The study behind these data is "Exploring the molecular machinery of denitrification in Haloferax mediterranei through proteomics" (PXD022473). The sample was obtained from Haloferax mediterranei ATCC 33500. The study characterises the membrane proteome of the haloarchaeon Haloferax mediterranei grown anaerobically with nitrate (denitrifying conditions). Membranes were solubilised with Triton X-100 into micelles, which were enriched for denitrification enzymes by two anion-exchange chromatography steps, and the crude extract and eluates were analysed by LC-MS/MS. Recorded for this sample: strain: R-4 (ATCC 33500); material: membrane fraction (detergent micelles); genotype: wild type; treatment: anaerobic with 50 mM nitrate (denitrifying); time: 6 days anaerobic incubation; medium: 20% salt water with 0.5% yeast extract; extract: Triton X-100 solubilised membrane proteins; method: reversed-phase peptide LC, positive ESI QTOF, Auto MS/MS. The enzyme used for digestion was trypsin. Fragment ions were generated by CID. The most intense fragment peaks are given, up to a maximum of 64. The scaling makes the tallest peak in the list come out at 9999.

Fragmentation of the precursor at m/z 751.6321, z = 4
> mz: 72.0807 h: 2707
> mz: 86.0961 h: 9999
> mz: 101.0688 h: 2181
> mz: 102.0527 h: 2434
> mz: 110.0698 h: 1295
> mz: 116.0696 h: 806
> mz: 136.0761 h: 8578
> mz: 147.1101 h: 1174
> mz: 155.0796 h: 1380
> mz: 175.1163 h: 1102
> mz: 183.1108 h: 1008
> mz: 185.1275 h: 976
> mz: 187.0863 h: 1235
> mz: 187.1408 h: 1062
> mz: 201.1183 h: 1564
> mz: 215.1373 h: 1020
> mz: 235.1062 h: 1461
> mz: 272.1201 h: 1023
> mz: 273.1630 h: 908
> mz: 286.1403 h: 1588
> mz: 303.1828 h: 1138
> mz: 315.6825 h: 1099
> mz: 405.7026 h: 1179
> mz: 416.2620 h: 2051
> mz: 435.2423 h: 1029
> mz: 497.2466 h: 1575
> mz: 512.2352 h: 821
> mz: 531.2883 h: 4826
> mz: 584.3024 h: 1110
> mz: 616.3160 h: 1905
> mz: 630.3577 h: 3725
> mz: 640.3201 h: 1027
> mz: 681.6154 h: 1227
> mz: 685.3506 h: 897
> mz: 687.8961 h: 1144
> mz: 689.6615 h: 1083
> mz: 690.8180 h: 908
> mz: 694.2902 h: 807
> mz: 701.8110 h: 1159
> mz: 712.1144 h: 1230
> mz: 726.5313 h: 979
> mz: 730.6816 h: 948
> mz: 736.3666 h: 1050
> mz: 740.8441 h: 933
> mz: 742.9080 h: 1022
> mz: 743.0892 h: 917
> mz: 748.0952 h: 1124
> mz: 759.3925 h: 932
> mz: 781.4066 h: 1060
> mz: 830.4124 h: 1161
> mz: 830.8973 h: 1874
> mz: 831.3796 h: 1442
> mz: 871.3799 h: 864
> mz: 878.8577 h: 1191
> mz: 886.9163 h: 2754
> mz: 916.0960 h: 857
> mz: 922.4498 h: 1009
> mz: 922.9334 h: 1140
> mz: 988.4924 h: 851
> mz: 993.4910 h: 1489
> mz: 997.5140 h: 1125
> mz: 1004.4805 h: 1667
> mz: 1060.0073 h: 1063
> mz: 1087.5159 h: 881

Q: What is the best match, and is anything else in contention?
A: IGDLATNLAQYAIDAEHDVYAEVDIQR (0.90)

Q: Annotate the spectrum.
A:
* 175.12 = y1
* 303.18 = y2
* 416.26 = y3
* 531.29 = y4
* 630.36 = y5
* 315.68 = y5^2
* 759.39 = y6
* 993.49 = y8
* 497.25 = y8^2
* 886.92 = y15^2
* 922.45 = y16^2
* 286.14 = b3
* 685.35 = b7
* 997.51 = b10
* 1087.52 = b20^2
* 781.41 = b8-NH3
* 185.13 = int LA
* 235.11 = int YA
* 72.08 = immonium V
* 86.10 = immonium L/I
* 110.07 = immonium H
* 136.08 = immonium Y

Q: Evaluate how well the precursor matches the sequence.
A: Theory gives m/z 751.6228; the error is then +12.4 ppm.

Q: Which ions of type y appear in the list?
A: y1, y2, y3, y4, y5, y6, y8, y15 and y16.

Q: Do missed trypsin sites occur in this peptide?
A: Zero missed sites.